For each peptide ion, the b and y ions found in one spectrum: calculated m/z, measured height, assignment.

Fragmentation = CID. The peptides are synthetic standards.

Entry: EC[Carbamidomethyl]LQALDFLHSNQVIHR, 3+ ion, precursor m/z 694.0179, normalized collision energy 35
290.081 20 b2
312.178 20 y2
403.165 10 b3
425.262 30 y3
427.236 20 y7^2
495.765 70 y8^2
524.330 10 y4
531.223 10 b4
552.307 20 y9^2
602.260 30 b5
625.841 150 y10^2
652.389 30 y5
657.811 20 b11^2
683.355 460 y11^2
739.897 579 y12^2
775.415 999 y13^2
828.396 10 b14^2
839.445 410 y14^2
853.464 10 y7
895.987 310 y15^2
953.467 10 b16^2
976.002 20 y16^2

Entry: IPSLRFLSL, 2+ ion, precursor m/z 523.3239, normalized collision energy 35
211.144 40 b2
219.134 60 y2
357.719 20 b6^2
414.261 30 b7^2
457.777 80 b8^2
466.782 999 y8^2
567.361 20 b5
635.388 30 y5
714.430 30 b6
748.472 20 y6
827.514 90 b7
835.504 150 y7
914.546 30 b8
932.556 90 y8

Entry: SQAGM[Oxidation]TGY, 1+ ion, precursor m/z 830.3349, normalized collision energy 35
340.150 40 y3
344.156 30 b4
487.186 120 y4
491.192 450 b5
544.207 200 y5
592.240 300 b6
615.244 999 y6
649.261 250 b7
743.303 10 y7

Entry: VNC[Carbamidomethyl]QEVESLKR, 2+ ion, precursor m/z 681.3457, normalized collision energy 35
214.119 50 b2
303.214 80 y2
374.149 120 b3
416.298 80 y3
494.775 20 y8^2
502.208 40 b4
503.330 529 y4
574.790 999 y9^2
631.250 619 b5
632.373 879 y5
730.319 40 b6
731.441 559 y6
859.361 60 b7
860.484 480 y7
946.393 20 b8
988.542 320 y8
1059.478 60 b9
1148.573 230 y9
1187.573 20 b10